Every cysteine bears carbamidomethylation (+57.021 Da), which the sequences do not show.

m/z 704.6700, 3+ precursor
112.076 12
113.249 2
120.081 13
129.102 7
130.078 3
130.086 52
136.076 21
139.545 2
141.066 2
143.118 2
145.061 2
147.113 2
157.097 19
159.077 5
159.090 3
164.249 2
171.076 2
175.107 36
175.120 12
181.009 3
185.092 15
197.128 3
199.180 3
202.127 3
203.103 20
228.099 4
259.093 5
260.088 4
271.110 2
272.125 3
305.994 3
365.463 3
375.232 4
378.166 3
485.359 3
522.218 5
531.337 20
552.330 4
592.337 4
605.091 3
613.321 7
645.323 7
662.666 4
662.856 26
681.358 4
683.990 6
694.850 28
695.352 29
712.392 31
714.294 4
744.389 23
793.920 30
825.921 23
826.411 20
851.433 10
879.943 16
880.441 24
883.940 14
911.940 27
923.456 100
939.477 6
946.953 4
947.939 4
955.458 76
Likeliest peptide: TTSGDYVVM[+15.9949]SVYFDLSRR - 90%
Formula: C92H142N24O31S
Precursor mass error: -5.3 ppm
Bond coverage: 8 of 17
Protein match: Gamma-aminobutyric acid receptor subunit gamma-2 (GABRG2, P18507)
Precursor neutral mass: 2110.988 Da
Ions assigned:
175.120	y1
531.337	y4
645.323	y10²⁺
694.850	y11²⁺
744.389	y12²⁺
825.921	y13²⁺
911.940	y15²⁺
955.458	y16²⁺
203.103	b2
939.477	y7-NH3
613.321	y10-CH4SO²⁺
662.856	y11-CH4SO²⁺
712.392	y12-CH4SO²⁺
793.920	y13-CH4SO²⁺
879.943	y15-CH4SO²⁺
923.456	y16-CH4SO²⁺
946.953	y16-NH3²⁺
185.092	b2-H2O
272.125	b3-H2O
175.107	a2
260.088	internal SGD
378.166	internal DYV
120.081	immonium F
136.076	immonium Y
695.352	y11²⁺ iso1
880.441	y15-CH4SO²⁺ iso1

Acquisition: The material is from Homo sapiens. Proteolysis: trypsin. Fragmentation technique: HCD.